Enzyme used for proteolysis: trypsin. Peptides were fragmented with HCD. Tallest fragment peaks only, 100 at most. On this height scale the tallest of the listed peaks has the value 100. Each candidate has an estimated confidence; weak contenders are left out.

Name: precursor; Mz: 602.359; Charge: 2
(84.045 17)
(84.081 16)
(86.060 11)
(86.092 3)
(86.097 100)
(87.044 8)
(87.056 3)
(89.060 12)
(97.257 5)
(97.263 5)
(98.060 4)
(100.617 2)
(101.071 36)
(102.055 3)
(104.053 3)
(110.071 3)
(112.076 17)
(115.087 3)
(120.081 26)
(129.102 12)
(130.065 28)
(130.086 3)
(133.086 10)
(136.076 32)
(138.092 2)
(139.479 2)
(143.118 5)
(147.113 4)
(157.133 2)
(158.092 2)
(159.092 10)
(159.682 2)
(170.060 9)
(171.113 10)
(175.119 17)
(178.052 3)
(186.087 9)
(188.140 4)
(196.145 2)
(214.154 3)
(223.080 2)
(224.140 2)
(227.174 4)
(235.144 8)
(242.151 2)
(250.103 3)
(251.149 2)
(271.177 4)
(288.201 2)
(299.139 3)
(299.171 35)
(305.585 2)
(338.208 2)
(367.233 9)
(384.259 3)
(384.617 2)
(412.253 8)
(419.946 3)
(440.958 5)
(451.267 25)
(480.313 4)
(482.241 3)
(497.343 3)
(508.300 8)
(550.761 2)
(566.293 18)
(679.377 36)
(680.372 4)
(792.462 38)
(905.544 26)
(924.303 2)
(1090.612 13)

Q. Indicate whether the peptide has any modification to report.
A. No modification to report.

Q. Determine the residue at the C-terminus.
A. Arginine, written R.

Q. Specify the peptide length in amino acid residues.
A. Residues: 10.

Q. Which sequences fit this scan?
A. LGQLLIDYLR, 99%

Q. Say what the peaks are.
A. 175.119 [y1]; 288.201 [y2]; 451.267 [y3]; 566.293 [y4]; 679.377 [y5]; 792.462 [y6]; 905.544 [y7]; 171.113 [b2]; 299.171 [b3]; 412.253 [b4]; 158.092 [y1-NH3]; 508.300 [y8-H2O++]; 143.118 [a2]; 271.177 [a3]; 384.259 [a4]; 186.087 [int(GQ)]; 214.154 [int(QL-CO)]; 227.174 [int(LL)]; 242.151 [int(QL)]; 84.045 [imm. Q-NH3]; 86.097 [imm. L/I]; 101.071 [imm. Q]; 136.076 [imm. Y]

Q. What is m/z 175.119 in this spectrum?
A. The peak at m/z 175.119 is y1: the last residue (R), charge 1+.

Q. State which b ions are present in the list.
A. b2, b3 and b4.